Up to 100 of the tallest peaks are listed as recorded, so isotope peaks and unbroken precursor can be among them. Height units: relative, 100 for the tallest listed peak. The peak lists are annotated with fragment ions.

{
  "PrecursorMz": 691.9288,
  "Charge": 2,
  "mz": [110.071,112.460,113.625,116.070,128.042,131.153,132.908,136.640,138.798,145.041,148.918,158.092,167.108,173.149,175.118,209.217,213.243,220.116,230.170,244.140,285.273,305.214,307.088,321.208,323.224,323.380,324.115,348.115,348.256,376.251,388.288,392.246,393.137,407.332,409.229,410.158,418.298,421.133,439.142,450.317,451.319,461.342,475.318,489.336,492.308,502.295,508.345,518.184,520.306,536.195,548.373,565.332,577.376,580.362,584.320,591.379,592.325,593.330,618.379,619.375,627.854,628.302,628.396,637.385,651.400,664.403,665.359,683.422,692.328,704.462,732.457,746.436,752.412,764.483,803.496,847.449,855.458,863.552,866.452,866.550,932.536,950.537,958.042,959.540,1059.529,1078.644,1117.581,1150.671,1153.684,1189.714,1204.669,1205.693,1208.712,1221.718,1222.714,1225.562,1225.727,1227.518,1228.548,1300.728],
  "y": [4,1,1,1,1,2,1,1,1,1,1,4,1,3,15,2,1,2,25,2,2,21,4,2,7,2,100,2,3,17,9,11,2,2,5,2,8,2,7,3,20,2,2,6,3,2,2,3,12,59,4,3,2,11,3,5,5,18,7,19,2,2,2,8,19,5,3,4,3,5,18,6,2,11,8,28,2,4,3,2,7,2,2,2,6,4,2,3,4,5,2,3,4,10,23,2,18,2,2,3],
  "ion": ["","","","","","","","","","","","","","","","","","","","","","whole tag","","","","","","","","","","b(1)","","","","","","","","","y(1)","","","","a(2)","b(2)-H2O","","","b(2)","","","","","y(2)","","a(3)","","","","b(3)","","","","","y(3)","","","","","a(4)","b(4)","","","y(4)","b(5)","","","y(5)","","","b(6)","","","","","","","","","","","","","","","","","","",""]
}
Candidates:
1. (+304.21)-SQVIAEK(+304.21) | very high
Calculated mass: 1381.8426 Da; Precursor mass error: +0.3 ppm; Bond coverage: 6 of 6; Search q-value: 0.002

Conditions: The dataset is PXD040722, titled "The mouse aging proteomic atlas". The sample was prepared from Mus musculus. The sample: strain: C57BL/6J; genotype: wild type; mixed in run: ages 6, 15, 24 and 30 months. The digestion used trypsin. Instrument for these spectra: Orbitrap Fusion Lumos.